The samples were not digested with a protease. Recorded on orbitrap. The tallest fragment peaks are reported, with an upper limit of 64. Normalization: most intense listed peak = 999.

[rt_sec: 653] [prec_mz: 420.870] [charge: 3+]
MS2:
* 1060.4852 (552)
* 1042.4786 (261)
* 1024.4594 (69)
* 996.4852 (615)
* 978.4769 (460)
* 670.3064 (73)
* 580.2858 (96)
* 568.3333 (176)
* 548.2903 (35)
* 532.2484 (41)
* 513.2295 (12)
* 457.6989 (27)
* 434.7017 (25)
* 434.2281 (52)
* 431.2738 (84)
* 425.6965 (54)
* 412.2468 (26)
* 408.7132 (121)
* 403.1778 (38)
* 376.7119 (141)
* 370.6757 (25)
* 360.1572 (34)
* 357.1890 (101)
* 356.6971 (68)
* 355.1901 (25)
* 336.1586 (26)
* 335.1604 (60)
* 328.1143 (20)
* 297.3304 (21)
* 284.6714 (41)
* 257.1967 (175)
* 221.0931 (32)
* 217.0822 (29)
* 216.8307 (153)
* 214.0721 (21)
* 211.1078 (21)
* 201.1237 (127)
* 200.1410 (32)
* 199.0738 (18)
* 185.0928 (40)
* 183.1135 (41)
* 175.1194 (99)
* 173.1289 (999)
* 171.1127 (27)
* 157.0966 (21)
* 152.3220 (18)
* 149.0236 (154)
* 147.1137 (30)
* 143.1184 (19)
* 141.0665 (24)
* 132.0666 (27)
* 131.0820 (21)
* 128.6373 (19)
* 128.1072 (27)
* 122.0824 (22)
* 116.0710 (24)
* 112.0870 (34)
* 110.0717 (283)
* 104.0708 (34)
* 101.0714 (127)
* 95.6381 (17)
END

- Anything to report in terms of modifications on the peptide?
  Yes: oxidation on M6.

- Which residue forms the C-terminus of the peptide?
  K = lysine.

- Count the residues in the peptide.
  10 residues long.

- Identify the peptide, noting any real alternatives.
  {"TVEDTM[+15.9949]HQRK": "fairly confident, 90%"}

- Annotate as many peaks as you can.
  [(101.0714, "Imm-Q"), (110.0717, "Imm-H"), (112.0870, "Imm-R-NH3"), (147.1137, "y1"), (173.1289, "a2"), (183.1135, "b2-H2O"), (199.0738, "internal DT-H2O"), (201.1237, "b2"), (217.0822, "internal DT"), (284.6714, "y4++"), (376.7119, "y6-CH4SO++"), (408.7132, "y6++"), (431.2738, "y3"), (568.3333, "y4"), (580.2858, "y9++"), (996.4852, "y8-CH4SO"), (1042.4786, "y8-H2O"), (1060.4852, "y8")]

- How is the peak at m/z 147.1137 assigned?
  The peak at m/z 147.1137 is y1: the last residue (K), charge 1+.

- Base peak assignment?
  The peak at m/z 173.1289 is assigned to a2, which represents the first 2 residues (TV), charge 1+, minus CO.